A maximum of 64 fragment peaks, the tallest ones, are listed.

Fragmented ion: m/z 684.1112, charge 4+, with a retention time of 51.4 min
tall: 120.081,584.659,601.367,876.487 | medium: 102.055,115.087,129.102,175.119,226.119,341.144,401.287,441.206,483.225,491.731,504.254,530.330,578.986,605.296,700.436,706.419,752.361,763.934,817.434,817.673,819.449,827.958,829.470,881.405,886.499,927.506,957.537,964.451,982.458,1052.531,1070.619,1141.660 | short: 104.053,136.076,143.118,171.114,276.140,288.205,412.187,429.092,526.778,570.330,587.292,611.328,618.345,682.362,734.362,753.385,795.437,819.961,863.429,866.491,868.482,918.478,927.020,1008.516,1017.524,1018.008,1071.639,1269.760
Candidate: M(ox)KVETFETPQDAAKALAGEVAELIR
Estimated probability: 99%
Runners-up: none
Molecular formula: C119H197N31O40S | Calculated mass: 2732.4055 Da | Precursor error: +3.7 ppm | Protein match: Glucosamine-6-phosphate deaminase (nagB, B2UN29) | Position in protein: 57-81 | Protein's organism: Akkermansia muciniphila
Ion assignments: 601.367 = y5, 876.487 = y17(2+), 584.659 = y17(3+), 120.081 = imm. F, 886.499 = y8, 957.537 = y9, 982.458 = b8, 530.330 = y4, 700.436 = y6, 763.934 = y15(2+), 881.405 = b7, 1141.660 = y11, 752.361 = b6, 102.055 = imm. E, 401.287 = y3, 1070.619 = y10, 605.296 = b5, 226.119 = int PQ, 827.958 = y16(2+), 819.449 = y16-NH3(2+), 175.119 = y1, 341.144 = int PQD, 829.470 = y7, 964.451 = b8-H2O, 491.731 = b8(2+), 706.419 = y14(2+), 441.206 = b7(2+), 504.254 = b4, 483.225 = b8-NH3(2+), 587.292 = b5-H2O, 618.345 = y18(3+), 868.482 = y8-H2O, 171.114 = int VA, 734.362 = b6-H2O, 288.205 = y2, 104.053 = imm. M, 276.140 = b2, 1269.760 = y12, 143.118 = int VA-CO, 927.020 = y18(2+)

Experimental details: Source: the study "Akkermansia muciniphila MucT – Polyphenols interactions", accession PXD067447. Organism(s): Akkermansia muciniphila ATCC BAA-835. Sample conditions: strain: MucT (ATCC BAA-835); material: cells; medium: basal medium; treatment: vehicle control; time: 21 h. The enzyme used for digestion was trypsin. Fragment spectra were generated by HCD and measured on Orbitrap Exploris 480.